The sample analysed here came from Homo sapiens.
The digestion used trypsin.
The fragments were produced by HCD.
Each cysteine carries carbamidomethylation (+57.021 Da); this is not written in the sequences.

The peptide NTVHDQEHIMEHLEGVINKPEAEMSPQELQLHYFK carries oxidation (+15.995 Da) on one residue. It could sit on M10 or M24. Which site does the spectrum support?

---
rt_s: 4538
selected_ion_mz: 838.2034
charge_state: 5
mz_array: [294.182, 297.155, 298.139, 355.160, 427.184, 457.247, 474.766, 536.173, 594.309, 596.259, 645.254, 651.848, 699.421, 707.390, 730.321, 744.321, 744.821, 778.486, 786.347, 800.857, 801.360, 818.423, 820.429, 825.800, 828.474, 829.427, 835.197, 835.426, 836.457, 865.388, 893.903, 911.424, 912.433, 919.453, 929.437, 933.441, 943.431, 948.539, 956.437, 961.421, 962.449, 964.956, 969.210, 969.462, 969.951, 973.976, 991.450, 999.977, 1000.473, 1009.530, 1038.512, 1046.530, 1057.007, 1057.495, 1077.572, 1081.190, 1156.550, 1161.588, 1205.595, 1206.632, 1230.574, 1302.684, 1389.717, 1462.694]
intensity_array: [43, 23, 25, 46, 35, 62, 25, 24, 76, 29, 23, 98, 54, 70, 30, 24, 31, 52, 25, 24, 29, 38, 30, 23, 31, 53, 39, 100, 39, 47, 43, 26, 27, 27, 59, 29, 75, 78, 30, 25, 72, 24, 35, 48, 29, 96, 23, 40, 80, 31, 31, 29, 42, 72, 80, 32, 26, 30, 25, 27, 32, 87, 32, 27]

Checked against b14++ at 865.388, b16++ at 943.431 and y16++ at 973.976: M10 fits, no fit for M24. It sits on M10: NTVHDQEHIM[Oxidation]EHLEGVINKPEAEMSPQELQLHYFK.

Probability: 99%
Labelled peaks:
m/z 294.182: y2
m/z 457.247: y3
m/z 594.309: y4
m/z 707.390: y5
m/z 948.539: y7
m/z 474.766: y7++
m/z 1077.572: y8
m/z 1302.684: y10
m/z 651.848: y10++
m/z 1389.717: y11
m/z 973.976: y16++
m/z 1038.512: y26+++
m/z 961.421: b8
m/z 744.321: b12++
m/z 800.857: b13++
m/z 865.388: b14++
m/z 893.903: b15++
m/z 596.259: b15+++
m/z 943.431: b16++
m/z 999.977: b17++
m/z 1057.007: b18++
m/z 933.441: b24+++
m/z 962.449: b25+++
m/z 818.423: y6-NH3
m/z 964.956: y16-H2O++
m/z 297.155: b3-H2O
m/z 298.139: b3-NH3
m/z 991.450: b17-NH3++
m/z 355.160: internal-PQE
m/z 427.184: internal-PEAE
m/z 645.254: internal-PEAEMS
m/z 744.821: b12++ 13C
m/z 801.360: b13++ 13C
m/z 1000.473: b17++ 13C